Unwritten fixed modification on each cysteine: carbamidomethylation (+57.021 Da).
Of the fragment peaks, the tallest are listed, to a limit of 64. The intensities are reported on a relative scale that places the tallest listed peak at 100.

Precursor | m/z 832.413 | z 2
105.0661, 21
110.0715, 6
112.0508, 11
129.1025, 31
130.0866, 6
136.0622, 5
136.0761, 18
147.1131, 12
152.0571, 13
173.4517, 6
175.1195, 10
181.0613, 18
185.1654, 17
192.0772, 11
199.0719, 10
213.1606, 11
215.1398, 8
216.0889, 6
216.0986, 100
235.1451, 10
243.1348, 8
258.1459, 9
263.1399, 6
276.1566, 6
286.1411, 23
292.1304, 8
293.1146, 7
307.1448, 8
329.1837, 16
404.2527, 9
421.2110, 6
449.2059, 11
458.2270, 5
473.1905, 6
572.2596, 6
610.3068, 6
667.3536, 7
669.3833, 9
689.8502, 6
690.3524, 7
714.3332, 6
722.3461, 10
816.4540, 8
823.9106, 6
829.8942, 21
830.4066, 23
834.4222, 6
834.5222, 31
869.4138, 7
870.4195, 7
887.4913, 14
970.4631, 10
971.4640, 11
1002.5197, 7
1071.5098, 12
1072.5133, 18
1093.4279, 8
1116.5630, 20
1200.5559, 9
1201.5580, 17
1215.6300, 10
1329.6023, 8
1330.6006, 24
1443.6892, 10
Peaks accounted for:
110.07	imm H
129.10	y1-H2O
130.09	y1-NH3
136.08	imm Y
147.11	y1
258.15	a3
286.14	b3
421.21	a4
449.21	b4
669.38	y6
689.85	y12(2+)
690.35	y12(2+) M+1
816.45	y7
823.91	prec-NH3(2+)
887.49	y8
1002.52	y9
1116.56	y10
1215.63	y11
Top hit: ADVYVNDAFGTAHRK 0.99
PTMs: none
Formula: C73H110N22O23
Theoretical neutral mass: 1662.8114 Da
Intensity explained: 26%
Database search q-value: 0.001
Measured neutral mass: 1662.811 Da
Cleavage: one end was not made by the enzyme

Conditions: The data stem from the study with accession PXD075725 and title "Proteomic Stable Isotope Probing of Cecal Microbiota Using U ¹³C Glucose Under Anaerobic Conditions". Peptides were generated by digestion with trypsin. Instrument: Orbitrap Fusion Lumos, HCD.